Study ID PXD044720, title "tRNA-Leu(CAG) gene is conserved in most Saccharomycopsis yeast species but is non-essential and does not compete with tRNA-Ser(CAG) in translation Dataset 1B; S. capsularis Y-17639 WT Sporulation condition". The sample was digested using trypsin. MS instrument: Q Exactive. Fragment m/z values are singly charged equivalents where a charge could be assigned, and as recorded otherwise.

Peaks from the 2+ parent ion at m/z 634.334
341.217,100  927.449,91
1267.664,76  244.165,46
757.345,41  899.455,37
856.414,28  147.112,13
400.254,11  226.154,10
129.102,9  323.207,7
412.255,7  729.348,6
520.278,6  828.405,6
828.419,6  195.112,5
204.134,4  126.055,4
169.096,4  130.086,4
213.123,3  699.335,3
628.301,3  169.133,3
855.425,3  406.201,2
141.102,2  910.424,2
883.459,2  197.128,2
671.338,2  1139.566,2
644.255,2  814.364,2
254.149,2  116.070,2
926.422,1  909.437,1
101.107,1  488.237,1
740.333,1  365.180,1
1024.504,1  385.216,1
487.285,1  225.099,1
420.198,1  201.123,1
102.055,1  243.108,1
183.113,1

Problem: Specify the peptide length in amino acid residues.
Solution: The peptide is 11 residues long.

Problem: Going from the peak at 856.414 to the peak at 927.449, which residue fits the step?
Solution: That is a gap of 71.035, so it matches alanine (A) (residue mass 71.037).

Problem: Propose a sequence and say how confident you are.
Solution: IDRENEVAPPK [confident, 99%]

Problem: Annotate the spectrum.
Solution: y1 +K 147.112, y2 +P 244.165, y3 +P 341.217, y4 +A 412.255, y9^2 520.278, b3 +IDR 385.216, b5 +EN 628.301, b6 +E 757.345, b7 +V 856.414, b8 +A 927.449, b9 +P 1024.504, y1-H2O 129.102, y1-NH3 130.086, y2-H2O 226.154, y3-H2O 323.207, b7-NH3^2 420.198, b8-H2O 909.437, b8-NH3 910.424, a2 201.123, a6 729.348, a7 828.419, a8 899.455, parent 1267.664, internal AP-CO 141.102, internal AP 169.096, internal PP 195.112, imm(K) 101.107, imm(E) 102.055